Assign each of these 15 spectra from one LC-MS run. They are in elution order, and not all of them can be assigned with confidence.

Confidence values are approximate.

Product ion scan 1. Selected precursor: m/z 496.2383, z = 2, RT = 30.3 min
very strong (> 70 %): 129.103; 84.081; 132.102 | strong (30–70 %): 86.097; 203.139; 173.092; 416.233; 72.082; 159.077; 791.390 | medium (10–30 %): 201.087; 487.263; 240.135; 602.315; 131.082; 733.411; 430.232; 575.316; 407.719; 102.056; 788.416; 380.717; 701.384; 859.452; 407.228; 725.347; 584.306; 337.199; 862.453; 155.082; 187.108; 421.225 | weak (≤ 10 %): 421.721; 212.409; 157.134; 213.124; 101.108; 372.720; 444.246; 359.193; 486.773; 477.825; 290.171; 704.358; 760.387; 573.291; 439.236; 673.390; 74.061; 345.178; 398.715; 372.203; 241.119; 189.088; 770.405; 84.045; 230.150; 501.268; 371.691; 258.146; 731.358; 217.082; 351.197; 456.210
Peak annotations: no ion series assigned
Plausible peptides: unassigned
Seems to contain ions of: KETKDVSAL (2+), giving y1 = 132.10; y2 = 203.14; b2 = 258.15; y3 = 290.17; b3 = 359.19; b5 = 602.32; b6 = 701.38; y7 = 733.41; b7 = 788.42; b8 = 859.45; y8 = 862.45

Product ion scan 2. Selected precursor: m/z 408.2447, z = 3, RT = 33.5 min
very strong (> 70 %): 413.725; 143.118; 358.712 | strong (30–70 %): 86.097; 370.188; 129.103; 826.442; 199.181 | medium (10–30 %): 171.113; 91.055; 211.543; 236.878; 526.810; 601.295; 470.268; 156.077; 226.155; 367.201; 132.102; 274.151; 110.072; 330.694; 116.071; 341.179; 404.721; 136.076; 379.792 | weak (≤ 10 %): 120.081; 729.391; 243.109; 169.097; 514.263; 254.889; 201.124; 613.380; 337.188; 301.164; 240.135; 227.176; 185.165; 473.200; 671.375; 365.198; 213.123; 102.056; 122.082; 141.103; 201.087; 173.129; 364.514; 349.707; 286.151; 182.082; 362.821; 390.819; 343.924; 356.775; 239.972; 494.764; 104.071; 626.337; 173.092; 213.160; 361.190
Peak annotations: imm(L/I) = 86.10; imm(E) = 102.06; imm(H) = 110.07; a2 = 143.12; y1 = 156.08; b2 = 171.11; internal VL-CO = 185.17; internal LL-CO = 199.18; internal VL = 213.16; internal PK = 226.16; internal LL = 227.18; y2 = 243.11; y6^2+ = 365.20; y7-H2O^2+ = 404.72; y7^2+ = 413.73; y8^2+ = 470.27; y4 = 473.20; y9^2+ = 526.81; y5 = 601.30; internal PKKTES = 671.38; y6 = 729.39; y7 = 826.44
Plausible peptides: {"AVLLPKKTESH": "99%"}
Explained intensity: 49%

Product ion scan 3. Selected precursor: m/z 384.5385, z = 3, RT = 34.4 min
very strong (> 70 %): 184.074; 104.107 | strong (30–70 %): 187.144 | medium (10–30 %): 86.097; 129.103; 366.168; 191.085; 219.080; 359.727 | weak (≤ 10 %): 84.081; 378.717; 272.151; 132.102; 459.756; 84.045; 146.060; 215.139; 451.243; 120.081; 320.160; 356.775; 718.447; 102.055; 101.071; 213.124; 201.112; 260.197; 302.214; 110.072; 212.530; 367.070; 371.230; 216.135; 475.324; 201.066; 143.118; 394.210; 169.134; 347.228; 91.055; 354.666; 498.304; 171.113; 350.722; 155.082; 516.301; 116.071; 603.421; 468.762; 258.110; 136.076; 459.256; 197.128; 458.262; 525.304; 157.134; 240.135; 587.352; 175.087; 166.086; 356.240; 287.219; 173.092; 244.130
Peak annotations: imm(E-H2O) = 84.05; imm(K-NH3) = 84.08; imm(L/I) = 86.10; imm(E) = 102.06; y1 = 132.10; b2-H2O = 240.14; y3 = 347.23; b3 = 371.23; b4 = 458.26
Plausible peptides: {"KEISEAM(ox)KSL": "90%"}
Explained intensity: 12%
Organism: Homo sapiens

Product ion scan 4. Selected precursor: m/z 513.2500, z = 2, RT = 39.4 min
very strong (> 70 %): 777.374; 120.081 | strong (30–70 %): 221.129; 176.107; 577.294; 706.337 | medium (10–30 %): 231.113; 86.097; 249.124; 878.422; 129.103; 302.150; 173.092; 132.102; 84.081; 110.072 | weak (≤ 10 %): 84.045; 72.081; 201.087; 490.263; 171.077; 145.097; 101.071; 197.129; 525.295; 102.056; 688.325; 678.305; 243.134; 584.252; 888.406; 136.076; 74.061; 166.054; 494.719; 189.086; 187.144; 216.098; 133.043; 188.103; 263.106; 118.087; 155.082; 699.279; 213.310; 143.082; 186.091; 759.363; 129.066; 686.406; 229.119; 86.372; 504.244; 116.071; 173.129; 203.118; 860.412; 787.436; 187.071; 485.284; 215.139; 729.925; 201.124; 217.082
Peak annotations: imm(V) = 72.08; imm(T) = 74.06; imm(E-H2O) = 84.05; imm(E) = 102.06; y1 = 118.09; imm(F) = 120.08; internal TA-CO = 145.10; internal TA-H2O = 155.08; internal TA = 173.09; internal ES-CO = 189.09; internal AE = 201.09; internal ES = 217.08; a2 = 221.13; y2-H2O = 229.12; b2-H2O = 231.11; b2 = 249.12; b3-H2O = 302.15; y4 = 490.26; precursor-H2O^2+ = 504.24; y5 = 577.29; y6-H2O = 688.33; y6 = 706.34; y7-H2O = 759.36; y7 = 777.37; y8-H2O = 860.41; y8 = 878.42
Plausible peptides: {"FTAESSREV": "99%"}
Explained intensity: 66%
Organism: Homo sapiens

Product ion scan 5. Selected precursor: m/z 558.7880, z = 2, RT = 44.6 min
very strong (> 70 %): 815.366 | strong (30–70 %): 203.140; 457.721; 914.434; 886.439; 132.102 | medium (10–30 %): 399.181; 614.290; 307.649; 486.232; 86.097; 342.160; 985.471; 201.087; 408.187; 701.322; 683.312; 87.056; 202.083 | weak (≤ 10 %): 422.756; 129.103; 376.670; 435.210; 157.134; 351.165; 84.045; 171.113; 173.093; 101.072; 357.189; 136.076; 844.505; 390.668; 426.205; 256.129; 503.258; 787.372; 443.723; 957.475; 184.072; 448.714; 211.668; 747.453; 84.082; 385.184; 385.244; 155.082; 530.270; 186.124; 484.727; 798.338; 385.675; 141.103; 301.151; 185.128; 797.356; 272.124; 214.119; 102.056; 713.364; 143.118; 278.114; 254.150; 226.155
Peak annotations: imm(E-H2O) = 84.05; imm(L/I) = 86.10; imm(N) = 87.06; imm(Q) = 101.07; imm(E) = 102.06; y1 = 132.10; internal VA-CO = 143.12; internal VA = 171.11; internal EA-CO = 173.09; internal SN-H2O = 184.07; y2-H2O = 185.13; internal NV-CO = 186.12; internal EA = 201.09; internal SN = 202.08; y2 = 203.14; internal NV = 214.12; internal SNV = 301.15; b5^2+ = 307.65; b6-H2O^2+ = 342.16; b6^2+ = 351.17; b3 = 357.19; b7-H2O^2+ = 399.18; b7^2+ = 408.19; b8-H2O^2+ = 448.71; b8^2+ = 457.72; b9-NH3^2+ = 484.73; b4 = 486.23; b5 = 614.29; b6-H2O = 683.31; b6 = 701.32; a7 = 787.37; b7-H2O = 797.36; b7-NH3 = 798.34; b7 = 815.37; a8 = 886.44; b8 = 914.43; a9 = 957.48; b9 = 985.47
Plausible peptides: {"REAEQSNVAL": "99%"}
Explained intensity: 83%
Organism: Homo sapiens

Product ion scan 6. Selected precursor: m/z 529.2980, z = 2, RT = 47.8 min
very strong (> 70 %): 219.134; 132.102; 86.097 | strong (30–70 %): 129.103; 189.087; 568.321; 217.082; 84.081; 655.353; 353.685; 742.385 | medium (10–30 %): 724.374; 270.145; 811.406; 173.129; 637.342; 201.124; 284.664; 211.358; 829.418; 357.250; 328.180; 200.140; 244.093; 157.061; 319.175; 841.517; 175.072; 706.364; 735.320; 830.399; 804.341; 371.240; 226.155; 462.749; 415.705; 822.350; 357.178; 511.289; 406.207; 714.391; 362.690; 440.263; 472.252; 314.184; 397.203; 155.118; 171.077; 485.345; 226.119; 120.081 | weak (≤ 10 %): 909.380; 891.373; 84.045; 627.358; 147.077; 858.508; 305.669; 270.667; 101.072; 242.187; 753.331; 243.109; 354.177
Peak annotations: imm(E-H2O) = 84.05; imm(K-NH3) = 84.08; imm(L/I) = 86.10; imm(Q) = 101.07; y1 = 132.10; a2 = 189.09; b2 = 217.08; y2-H2O = 242.19; internal DQL = 357.18; y3 = 357.25; y4 = 485.35; y7 = 841.52
Plausible peptides: {"SEDQLKPKL": "95%"}
Explained intensity: 27%
Organism: Homo sapiens

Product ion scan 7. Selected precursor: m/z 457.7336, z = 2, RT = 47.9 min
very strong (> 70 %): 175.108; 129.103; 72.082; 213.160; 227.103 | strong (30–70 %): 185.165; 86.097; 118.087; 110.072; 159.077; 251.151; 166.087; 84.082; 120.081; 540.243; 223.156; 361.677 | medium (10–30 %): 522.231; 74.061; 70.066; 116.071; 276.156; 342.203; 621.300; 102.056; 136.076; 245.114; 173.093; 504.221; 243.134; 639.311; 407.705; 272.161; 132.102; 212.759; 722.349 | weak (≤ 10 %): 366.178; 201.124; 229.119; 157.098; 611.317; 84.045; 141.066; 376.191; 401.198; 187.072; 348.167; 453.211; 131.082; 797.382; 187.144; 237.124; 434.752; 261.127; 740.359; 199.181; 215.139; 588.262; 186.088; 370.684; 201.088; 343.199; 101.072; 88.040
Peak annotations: imm(V) = 72.08; imm(T) = 74.06; imm(L/I) = 86.10; imm(D) = 88.04; imm(H) = 110.07; y1 = 118.09; internal TG-CO = 131.08; internal TG-H2O = 141.07; y2-H2O = 157.10; internal TG = 159.08; y2 = 175.11; internal VT = 201.12; a2 = 223.16; internal ID = 229.12; b2 = 251.15; y3 = 276.16; b3-H2O = 348.17; b7-H2O^2+ = 361.68; b3 = 366.18; b7^2+ = 370.68; b4 = 453.21; b5-H2O = 522.23; b5 = 540.24; a6 = 611.32; b6-H2O = 621.30; b6 = 639.31; b7-H2O = 722.35; b7 = 740.36; b8 = 797.38
Plausible peptides: {"HIDSSVTGV": "99%"}
Explained intensity: 50%
Organism: Homo sapiens

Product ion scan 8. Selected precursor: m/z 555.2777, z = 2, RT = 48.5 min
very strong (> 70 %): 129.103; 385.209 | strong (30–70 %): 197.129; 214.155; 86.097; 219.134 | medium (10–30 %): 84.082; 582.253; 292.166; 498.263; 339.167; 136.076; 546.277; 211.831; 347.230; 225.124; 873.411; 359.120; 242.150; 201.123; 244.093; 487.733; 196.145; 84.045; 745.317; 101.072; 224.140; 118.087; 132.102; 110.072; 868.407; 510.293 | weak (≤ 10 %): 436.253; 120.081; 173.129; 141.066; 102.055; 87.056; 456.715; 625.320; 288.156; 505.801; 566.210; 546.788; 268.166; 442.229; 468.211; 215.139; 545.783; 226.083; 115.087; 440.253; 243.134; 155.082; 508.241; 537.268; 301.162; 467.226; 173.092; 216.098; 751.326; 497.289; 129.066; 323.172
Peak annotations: imm(E-H2O) = 84.05; imm(K-NH3) = 84.08; imm(L/I) = 86.10; imm(N) = 87.06; a1 = 101.07; imm(E) = 102.06; y1 = 118.09; imm(Y) = 136.08; y2-H2O = 201.12; a2 = 214.16; y2 = 219.13; b2-H2O = 224.14; b2-NH3 = 225.12; b2 = 242.15; b3-NH3 = 339.17; y3 = 347.23; internal NED = 359.12; b4-H2O = 467.23; b4-NH3 = 468.21; b8-H2O^2+ = 487.73; internal DYKT = 508.24; y4 = 510.29; precursor-H2O^2+ = 546.28; b5-H2O = 582.25; y5 = 625.32; b6-H2O = 745.32; y7 = 868.41; b7-H2O = 873.41
Plausible peptides: {"QLNEDYKTV": "99%"}
Explained intensity: 46%
Organism: Homo sapiens

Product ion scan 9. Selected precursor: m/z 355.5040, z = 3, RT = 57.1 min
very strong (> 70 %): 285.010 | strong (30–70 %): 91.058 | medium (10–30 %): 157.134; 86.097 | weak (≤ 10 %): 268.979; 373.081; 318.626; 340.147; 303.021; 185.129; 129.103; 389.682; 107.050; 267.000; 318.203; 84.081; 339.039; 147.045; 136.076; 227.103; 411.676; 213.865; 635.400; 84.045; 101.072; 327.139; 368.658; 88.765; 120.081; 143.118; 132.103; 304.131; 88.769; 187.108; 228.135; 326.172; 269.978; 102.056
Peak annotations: no ion series assigned
Plausible peptides: no peptide assigned

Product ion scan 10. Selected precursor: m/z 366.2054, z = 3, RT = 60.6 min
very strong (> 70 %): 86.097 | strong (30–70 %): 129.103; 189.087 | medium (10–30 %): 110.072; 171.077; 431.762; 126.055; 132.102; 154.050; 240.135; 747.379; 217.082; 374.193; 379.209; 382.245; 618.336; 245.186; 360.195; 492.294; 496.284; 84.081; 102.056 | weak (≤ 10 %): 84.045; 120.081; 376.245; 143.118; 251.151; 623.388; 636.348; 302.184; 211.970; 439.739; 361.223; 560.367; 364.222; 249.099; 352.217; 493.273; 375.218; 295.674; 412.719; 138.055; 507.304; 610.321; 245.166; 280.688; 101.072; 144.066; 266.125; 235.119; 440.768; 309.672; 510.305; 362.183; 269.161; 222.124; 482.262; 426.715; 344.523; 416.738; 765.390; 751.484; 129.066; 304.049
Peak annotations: imm(E-H2O) = 84.05; imm(K-NH3) = 84.08; imm(L/I) = 86.10; imm(Q) = 101.07; imm(E) = 102.06; imm(H) = 110.07; y1 = 132.10; a2 = 189.09; b2 = 217.08; y2 = 245.19; internal HL = 251.15; internal QH = 266.13; y6^2+ = 376.25; internal LQH = 379.21; y3 = 382.25; b7^2+ = 426.72; y7-H2O^2+ = 431.76; y7^2+ = 440.77; y4-H2O = 492.29; y4-NH3 = 493.27; y8-H2O^2+ = 496.28; internal KLQH = 507.30; y4 = 510.31; y5 = 623.39; y6 = 751.48
Plausible peptides: {"SEEKLQHLL": "99%"}
Explained intensity: 54%
Organism: Homo sapiens

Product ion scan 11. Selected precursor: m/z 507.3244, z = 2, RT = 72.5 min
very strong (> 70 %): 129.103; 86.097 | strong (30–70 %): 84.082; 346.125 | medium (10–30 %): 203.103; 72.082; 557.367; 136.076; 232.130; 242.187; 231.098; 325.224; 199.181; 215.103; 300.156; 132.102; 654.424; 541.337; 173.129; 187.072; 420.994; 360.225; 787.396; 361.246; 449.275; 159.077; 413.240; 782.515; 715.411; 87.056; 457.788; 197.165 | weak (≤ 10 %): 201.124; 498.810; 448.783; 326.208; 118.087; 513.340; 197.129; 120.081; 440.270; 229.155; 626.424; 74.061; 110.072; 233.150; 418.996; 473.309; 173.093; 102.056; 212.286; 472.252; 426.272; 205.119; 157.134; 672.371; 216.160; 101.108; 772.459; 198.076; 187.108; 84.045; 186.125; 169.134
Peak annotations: imm(V) = 72.08; imm(K-NH3) = 84.08; imm(L/I) = 86.10; imm(N) = 87.06; a1 = 101.11; y1 = 118.09; y2-NH3 = 215.10; y2 = 232.13; b2 = 242.19; internal LDA = 300.16; y3 = 360.23; internal LDAI = 413.24; b8-NH3^2+ = 440.27; b8^2+ = 448.78; y4 = 473.31; precursor-NH3^2+ = 498.81; a5 = 513.34; b5 = 541.34; a6 = 626.42; b6 = 654.42; y7 = 772.46; b7 = 782.52
Plausible peptides: {"KLDAILKNV": "99%"}
Explained intensity: 39%
Organism: Homo sapiens

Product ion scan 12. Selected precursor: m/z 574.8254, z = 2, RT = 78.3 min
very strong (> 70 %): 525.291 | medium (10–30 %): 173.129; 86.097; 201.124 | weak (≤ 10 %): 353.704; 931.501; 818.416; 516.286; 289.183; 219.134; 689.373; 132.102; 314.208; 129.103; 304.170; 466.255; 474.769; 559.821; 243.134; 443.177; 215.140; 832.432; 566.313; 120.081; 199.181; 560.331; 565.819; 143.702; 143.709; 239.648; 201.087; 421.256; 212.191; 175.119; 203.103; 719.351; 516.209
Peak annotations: imm(L/I) = 86.10; imm(F) = 120.08; a2 = 173.13; b2 = 201.12; y4^2+ = 289.18; b3 = 314.21; y5^2+ = 353.70; y3 = 421.26; y7-NH3^2+ = 466.26; y7^2+ = 474.77; b8^2+ = 516.29; y4-NH3 = 560.33; precursor-H2O^2+ = 565.82; precursor-NH3^2+ = 566.31; y5-NH3 = 689.37; y6-NH3 = 818.42; y7-NH3 = 931.50
Plausible peptides: {"SLLEERFRV": "99%"}
Explained intensity: 40%
Organism: Homo sapiens

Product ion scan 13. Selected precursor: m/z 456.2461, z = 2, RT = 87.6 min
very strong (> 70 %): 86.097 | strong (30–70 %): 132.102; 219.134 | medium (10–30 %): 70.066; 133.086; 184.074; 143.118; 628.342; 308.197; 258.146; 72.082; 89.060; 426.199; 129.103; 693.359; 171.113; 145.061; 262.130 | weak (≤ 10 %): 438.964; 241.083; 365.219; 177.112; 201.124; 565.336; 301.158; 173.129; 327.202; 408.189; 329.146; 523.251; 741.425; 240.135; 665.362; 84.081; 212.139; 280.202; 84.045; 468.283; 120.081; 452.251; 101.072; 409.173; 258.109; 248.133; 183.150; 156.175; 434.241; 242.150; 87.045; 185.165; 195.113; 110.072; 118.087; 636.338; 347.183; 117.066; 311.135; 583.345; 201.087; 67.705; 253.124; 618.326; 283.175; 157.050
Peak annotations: imm(P) = 70.07; imm(E-H2O) = 84.05; imm(L/I) = 86.10; a1 = 101.07; internal GS-CO = 117.07; y1 = 132.10; internal LG-CO = 143.12; internal GS = 145.06; internal LG = 171.11; internal PP = 195.11; internal EA = 201.09; y2-H2O = 201.12; y2 = 219.13; b2-NH3 = 241.08; b2 = 258.11; y3-H2O = 258.15; internal PPL = 308.20; b3-H2O = 311.14; b3 = 329.15; internal PPLG = 365.22; b4-H2O = 408.19; b4-NH3 = 409.17; b4 = 426.20; internal PPLGS = 452.25; y5-H2O = 468.28; b5 = 523.25; y6-H2O = 565.34; y6 = 583.35; b6-H2O = 618.33; b6 = 636.34; a7 = 665.36; b7 = 693.36
Plausible peptides: {"QEAPPLGSL": "99%"}
Explained intensity: 63%
Organism: Homo sapiens

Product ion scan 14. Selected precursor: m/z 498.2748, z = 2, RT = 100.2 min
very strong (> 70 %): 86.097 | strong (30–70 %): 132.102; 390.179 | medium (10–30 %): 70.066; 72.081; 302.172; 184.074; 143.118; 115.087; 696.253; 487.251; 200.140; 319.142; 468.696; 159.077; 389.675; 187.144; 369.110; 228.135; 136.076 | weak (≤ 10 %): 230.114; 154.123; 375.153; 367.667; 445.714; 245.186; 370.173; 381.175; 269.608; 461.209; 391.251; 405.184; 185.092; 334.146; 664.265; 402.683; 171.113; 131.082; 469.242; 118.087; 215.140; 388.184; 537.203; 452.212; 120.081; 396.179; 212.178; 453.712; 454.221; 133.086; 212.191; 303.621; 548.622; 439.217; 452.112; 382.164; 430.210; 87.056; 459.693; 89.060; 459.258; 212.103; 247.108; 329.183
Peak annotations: imm(V) = 72.08; imm(L/I) = 86.10; a2 = 131.08; y1 = 132.10; imm(Y) = 136.08; b2 = 159.08; y2 = 245.19; internal TQV = 329.18; b4-H2O = 370.17; b4 = 388.18; a5 = 459.26; b5-H2O = 469.24; b5 = 487.25
Plausible peptides: {"SATQVYTIL": "85%", "other": "15%"}
Explained intensity: 35%
Organism: Homo sapiens

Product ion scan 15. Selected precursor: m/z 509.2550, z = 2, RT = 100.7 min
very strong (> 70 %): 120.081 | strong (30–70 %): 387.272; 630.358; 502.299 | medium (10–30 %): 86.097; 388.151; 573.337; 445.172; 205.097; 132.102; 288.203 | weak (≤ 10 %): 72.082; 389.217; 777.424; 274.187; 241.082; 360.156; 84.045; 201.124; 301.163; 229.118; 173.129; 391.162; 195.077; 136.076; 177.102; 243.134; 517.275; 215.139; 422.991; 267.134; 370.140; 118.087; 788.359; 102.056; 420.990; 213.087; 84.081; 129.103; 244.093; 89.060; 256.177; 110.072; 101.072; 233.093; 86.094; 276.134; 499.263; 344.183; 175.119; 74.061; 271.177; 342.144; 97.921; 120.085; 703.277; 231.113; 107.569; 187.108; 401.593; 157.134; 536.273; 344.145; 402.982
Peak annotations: imm(V) = 72.08; a1 = 84.05; imm(L/I) = 86.10; imm(Q) = 101.07; imm(E) = 102.06; imm(F) = 120.08; y1 = 132.10; internal FG-CO = 177.10; internal FG = 205.10; a2 = 213.09; b2 = 241.08; internal GAD = 244.09; internal VR = 256.18; y2-NH3 = 271.18; internal FGA = 276.13; y2 = 288.20; a3 = 360.16; b3-H2O = 370.14; y3 = 387.27; b3 = 388.15; y7^2+ = 389.22; internal FGAD = 391.16; b4 = 445.17; y4 = 502.30; y5 = 573.34; y6 = 630.36; y7 = 777.42
Plausible peptides: {"(pyro)-QEFGADVRL": "99%"}
Explained intensity: 80%
Organism: Homo sapiens

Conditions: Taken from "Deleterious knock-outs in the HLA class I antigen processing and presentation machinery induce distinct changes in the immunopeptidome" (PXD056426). Sample origin: Homo sapiens. HLA-I complexes immunoprecipitated with cross-linked W6/32 antibody from 10^8 cells, C18 desalting, iRT spike-in; Easy-nLC 1200 with 450 mm C18 column, 120 min gradient, Q Exactive HF-X, DDA Top20 and DIA. Conditions of this sample: strain: HAP1; material: cultured cells; extract: HLA class I immunopeptides (W6/32 immunoprecipitation). Protease: none. Fragmentation: HCD.